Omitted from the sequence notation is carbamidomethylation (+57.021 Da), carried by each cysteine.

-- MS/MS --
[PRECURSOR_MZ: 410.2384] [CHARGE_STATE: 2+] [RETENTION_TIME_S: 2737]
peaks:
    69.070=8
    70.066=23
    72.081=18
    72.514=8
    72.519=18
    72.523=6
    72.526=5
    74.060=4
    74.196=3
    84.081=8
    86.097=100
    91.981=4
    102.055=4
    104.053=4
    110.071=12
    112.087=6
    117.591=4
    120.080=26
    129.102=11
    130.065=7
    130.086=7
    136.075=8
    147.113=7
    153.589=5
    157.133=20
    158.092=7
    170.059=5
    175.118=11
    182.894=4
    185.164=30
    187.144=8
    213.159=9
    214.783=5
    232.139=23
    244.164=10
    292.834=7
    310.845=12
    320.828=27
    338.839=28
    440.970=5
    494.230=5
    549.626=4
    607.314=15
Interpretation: LVIFDGR [very likely, 95%]
PTMs: none; Chemical formula: C38H62N10O10; Calculated mass: 818.4650 Da; Error: -3.4 ppm; Bonds covered: 4 of 6; From protein: Phytanoyl-CoA dioxygenase (NITMOv2_1349, A0A0K2GB10); Location: 218-224; Precursor neutral mass: 818.462 Da
Assigned peaks:
Imm-V: 72.081
Imm-L/I: 86.097
Imm-R-NH3: 112.087
Imm-F: 120.080
y1-NH3: 158.092
y1: 175.118
a2: 185.164
b2: 213.159
y2: 232.139
y4: 494.230
y5: 607.314

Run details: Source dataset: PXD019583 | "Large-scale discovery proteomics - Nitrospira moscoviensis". Organism of origin: Nitrospira moscoviensis. Recorded for this sample: run type: fraction series; strain: M-1; genome: NZ_CP011801.1; material: cells; medium: NOB mineral salts medium with nitrite; setting: membrane bioreactor, steady state; extract: soluble protein fraction, high pH reversed-phase fractionated; fraction: high pH fraction 5. Cleaved with trypsin. Instrument = Q Exactive.